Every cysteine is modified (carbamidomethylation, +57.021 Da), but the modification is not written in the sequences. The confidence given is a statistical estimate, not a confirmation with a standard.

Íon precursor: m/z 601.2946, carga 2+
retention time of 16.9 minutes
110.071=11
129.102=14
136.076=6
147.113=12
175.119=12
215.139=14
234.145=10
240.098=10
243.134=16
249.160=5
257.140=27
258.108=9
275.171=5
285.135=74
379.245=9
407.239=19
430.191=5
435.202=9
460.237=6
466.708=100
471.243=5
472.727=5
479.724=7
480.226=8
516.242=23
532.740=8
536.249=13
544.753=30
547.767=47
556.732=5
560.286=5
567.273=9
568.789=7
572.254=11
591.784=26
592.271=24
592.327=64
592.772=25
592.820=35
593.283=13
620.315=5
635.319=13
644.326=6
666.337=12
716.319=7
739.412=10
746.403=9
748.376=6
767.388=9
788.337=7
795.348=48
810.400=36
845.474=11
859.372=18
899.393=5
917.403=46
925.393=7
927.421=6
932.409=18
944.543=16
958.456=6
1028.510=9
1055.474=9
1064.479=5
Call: LGVHCVTCQK
Estimated probability: 99%
PTMs: only the fixed ones; Formula: C49H84N16O15S2; Theoretical neutral mass: 1200.5743 Da; Precursor mass error: +0.2 ppm; Share of listed intensity explained: 35%; Cleavages seen: 9 of 9; Observed mass: 1200.575 Da
Peak assignments: 466.708 y7^2+ | 795.348 y6 | 544.753 y9^2+ | 516.242 y8^2+ | 407.239 b4 | 932.409 y7 | 129.102 y1-H2O | 635.319 y5 | 536.249 y4 | 147.113 y1 | 666.337 b6 | 110.071 H immonium | 567.273 b5 | 435.202 y3 | 379.245 a4 | 767.388 b7 | 1055.474 b9 | 927.421 b8 | 275.171 y2

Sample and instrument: Dissociation method: HCD. Origin: chemical peptide synthesis.